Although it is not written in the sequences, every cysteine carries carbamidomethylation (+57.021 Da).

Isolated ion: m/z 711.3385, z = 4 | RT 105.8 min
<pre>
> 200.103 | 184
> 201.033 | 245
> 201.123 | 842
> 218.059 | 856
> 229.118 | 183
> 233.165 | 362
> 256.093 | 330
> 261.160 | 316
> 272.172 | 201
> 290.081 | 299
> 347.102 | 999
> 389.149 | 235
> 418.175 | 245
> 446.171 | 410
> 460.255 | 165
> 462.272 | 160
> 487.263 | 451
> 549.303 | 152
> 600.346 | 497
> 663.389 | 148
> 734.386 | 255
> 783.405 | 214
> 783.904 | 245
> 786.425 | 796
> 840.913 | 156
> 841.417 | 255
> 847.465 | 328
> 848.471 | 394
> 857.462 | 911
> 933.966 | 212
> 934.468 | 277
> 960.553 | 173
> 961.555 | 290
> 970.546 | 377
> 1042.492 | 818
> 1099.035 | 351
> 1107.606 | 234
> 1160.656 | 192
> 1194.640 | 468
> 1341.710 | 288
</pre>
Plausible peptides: {"SIGCEVIGCSVDSHFSHLAWINTPR": "very high"}
Modifications: only the fixed ones | Calculated monoisotopic mass: 2841.3327 Da | Error: -2.7 ppm | Matched intensity: 75% | Cleavages seen: 16 of 24 | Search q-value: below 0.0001 | Protein: Peroxiredoxin-1 (A0A8C4GTT2) | Precursor neutral mass: 2841.325 Da | Order not fixed by the main ion series: S1-I2, G3-C4, E5-V6, G8-C9, S10-V11, S13-H14, N22-T23, P24-R25
Peaks accounted for:
<pre>
> 200.103 | 184 <unknown>
> 201.033 | 245 <unknown>
> 201.123 | 842 <b2>
> 218.059 | 856 <internal-GC>
> 229.118 | 183 <internal-EV>
> 233.165 | 362 <unknown>
> 256.093 | 330 <unknown>
> 261.160 | 316 <unknown>
> 272.172 | 201 <y2>
> 290.081 | 299 <internal-CE>
> 347.102 | 999 <internal-GCE>
> 389.149 | 235 <internal-CEV>
> 418.175 | 245 <b4>
> 446.171 | 410 <internal-GCEV>
> 460.255 | 165 <unknown>
> 462.272 | 160 <unknown>
> 487.263 | 451 <y4>
> 549.303 | 152 <unknown>
> 600.346 | 497 <y5>
> 663.389 | 148 <unknown>
> 734.386 | 255 <unknown>
> 783.405 | 214 <y13++>
> 783.904 | 245 <y13++ M+1>
> 786.425 | 796 <y6>
> 840.913 | 156 <y14++>
> 841.417 | 255 <y14++ M+1>
> 847.465 | 328 <unknown>
> 848.471 | 394 <unknown>
> 857.462 | 911 <y7>
> 933.966 | 212 <y16++>
> 934.468 | 277 <y16++ M+1>
> 960.553 | 173 <unknown>
> 961.555 | 290 <unknown>
> 970.546 | 377 <y8>
> 1042.492 | 818 <y18++>
> 1099.035 | 351 <y19++>
> 1107.606 | 234 <y9>
> 1160.656 | 192 <unknown>
> 1194.640 | 468 <y10>
> 1341.710 | 288 <y11>
</pre>
Looks chimeric with: IFAQIISVCVAAK (2+, m/z 710.40): b2 261.16, b4 460.26, y7 734.39, y8 847.47, y9 960.55

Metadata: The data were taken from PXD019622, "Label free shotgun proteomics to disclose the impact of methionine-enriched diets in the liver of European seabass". Organism of origin: Dicentrarchus labrax. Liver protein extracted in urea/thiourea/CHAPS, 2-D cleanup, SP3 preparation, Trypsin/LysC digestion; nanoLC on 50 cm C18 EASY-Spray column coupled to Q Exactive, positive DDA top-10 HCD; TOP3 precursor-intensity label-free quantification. Sample conditions: material: liver; time: 85 days of feeding. Enzyme: trypsin. Mass spectrometer: Q Exactive.